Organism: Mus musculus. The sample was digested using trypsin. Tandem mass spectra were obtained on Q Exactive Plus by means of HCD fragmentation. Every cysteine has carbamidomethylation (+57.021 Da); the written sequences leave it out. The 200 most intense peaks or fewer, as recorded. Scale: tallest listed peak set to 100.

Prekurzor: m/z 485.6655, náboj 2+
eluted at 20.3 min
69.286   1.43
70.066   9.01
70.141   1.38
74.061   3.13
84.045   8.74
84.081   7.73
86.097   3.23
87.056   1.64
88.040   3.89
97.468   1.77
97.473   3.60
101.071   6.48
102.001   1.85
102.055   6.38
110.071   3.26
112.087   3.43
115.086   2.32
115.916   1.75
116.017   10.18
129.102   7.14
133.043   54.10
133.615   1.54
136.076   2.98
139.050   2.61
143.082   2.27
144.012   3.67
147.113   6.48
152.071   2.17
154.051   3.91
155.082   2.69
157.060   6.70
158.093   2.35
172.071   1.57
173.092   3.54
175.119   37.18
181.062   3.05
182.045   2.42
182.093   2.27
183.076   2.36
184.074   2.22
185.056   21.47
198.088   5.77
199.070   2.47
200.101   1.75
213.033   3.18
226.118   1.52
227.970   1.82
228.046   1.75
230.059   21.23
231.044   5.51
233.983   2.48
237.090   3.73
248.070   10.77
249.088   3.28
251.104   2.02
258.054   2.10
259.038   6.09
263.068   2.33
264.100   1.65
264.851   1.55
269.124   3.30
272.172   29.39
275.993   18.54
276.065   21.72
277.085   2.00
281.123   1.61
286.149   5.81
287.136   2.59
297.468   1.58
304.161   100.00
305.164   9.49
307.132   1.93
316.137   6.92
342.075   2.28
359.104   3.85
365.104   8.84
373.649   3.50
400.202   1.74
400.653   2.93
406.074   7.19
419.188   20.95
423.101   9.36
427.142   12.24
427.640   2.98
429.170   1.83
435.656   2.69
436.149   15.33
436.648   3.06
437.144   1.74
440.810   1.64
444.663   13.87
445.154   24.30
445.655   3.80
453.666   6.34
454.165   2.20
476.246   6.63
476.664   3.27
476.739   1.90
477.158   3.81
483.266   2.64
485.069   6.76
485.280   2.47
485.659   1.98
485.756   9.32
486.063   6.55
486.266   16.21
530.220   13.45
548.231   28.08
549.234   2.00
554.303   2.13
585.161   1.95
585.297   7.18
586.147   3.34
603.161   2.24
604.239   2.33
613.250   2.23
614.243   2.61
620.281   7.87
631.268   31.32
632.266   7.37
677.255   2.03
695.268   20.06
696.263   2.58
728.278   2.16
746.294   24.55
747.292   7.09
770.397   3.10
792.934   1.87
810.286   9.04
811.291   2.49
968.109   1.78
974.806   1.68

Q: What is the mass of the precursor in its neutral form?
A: M = (m/z − 1.00728) × 2 = 969.316 Da.

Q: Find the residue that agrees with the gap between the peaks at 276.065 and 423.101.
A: The two peaks differ by 147.036; this matches methionine (M) with oxidation, residue mass 147.035.

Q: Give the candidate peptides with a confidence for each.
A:
1) CDM(+15.99)EDER	almost certain, 99%

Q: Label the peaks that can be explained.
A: 84.05 [imm(E-H2O)], 88.04 [imm(D)], 102.06 [imm(E)], 112.09 [imm(R-NH3)], 133.04 [a1+], 158.09 [y1-NH3+], 175.12 [y1+], 248.07 [a2+], 249.09 [internal M(+15.99)E-CO], 258.05 [b2-H2O+], 263.07 [internal DM(+15.99)], 276.07 [b2+], 277.09 [internal M(+15.99)E], 286.15 [y2-H2O+], 287.14 [y2-NH3+], 304.16 [y2+], 305.16 [y2+ isotope], 359.10 [b3-CH4SO+], 419.19 [y3+], 423.10 [b3+], 453.67 [p-CH4SO++], 454.17 [p-CH4SO++ isotope], 476.66 [p-H2O++], 530.22 [y4-H2O+], 548.23 [y4+], 549.23 [y4+ isotope], 631.27 [y5-CH4SO+], 632.27 [y5-CH4SO+ isotope], 677.26 [y5-H2O+], 695.27 [y5+], 746.29 [y6-CH4SO+], 747.29 [y6-CH4SO+ isotope], 810.29 [y6+], 811.29 [y6+ isotope]

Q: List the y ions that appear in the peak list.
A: y1, y2, y3, y4, y5 and y6.

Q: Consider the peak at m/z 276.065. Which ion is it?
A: Assignment for m/z 276.065: b2+, i.e. the first 2 residues (CD), charge 1+.

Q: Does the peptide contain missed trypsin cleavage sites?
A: Missed cleavages: none.